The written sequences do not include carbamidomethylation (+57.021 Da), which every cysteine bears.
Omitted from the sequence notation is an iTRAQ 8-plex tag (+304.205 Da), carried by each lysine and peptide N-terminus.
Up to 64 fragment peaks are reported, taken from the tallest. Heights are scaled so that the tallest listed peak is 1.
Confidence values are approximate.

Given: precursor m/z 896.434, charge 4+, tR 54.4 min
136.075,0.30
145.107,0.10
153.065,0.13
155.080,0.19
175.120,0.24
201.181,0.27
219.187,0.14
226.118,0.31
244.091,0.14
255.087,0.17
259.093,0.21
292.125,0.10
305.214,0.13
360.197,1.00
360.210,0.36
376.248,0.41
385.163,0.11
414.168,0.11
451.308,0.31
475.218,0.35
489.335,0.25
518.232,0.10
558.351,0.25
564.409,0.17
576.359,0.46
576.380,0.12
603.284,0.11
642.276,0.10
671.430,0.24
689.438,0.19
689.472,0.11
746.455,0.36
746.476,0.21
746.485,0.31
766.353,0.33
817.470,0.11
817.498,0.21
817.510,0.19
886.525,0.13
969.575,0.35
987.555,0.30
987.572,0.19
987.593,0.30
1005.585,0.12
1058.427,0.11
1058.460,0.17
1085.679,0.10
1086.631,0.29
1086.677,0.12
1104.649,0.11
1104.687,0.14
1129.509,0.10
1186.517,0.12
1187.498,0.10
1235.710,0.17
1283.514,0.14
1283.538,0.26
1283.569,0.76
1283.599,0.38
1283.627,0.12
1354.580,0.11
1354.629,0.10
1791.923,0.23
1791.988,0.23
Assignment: ALSLGASTVMMGSFLAGSNEAPGAYEYQN[+0.9840]GQR (confidence 98%)
Calculated monoisotopic mass: 3581.7073 Da; Backbone bonds with an ion: 19 of 31; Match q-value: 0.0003
Labelled peaks: {"y3": 360.197, "y11": 1283.569, "b3": 576.359, "b1": 376.248, "y4": 475.218, "y6": 766.353, "int APG": 226.118, "Imm-Y": 136.075, "b9-H2O": 1086.631, "b2": 489.335, "b3-H2O": 558.351, "y1": 175.120, "b4-H2O": 671.430, "b5": 746.476, "b4": 689.438, "b6": 817.510, "b8-H2O": 987.572, "y8": 1058.460, "b10": 1235.710, "int NE": 244.091, "b7-H2O": 886.525, "intact tag": 305.214, "b8": 1005.585, "y10": 1186.517, "y5": 603.284, "b9": 1104.649, "y12": 1354.580, "y11++": 642.276, "y9": 1129.509}

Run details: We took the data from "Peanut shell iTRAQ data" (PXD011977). Material from Arachis hypogaea was analysed. Peptides were generated by digestion with trypsin. The peptides were measured on TripleTOF 5600.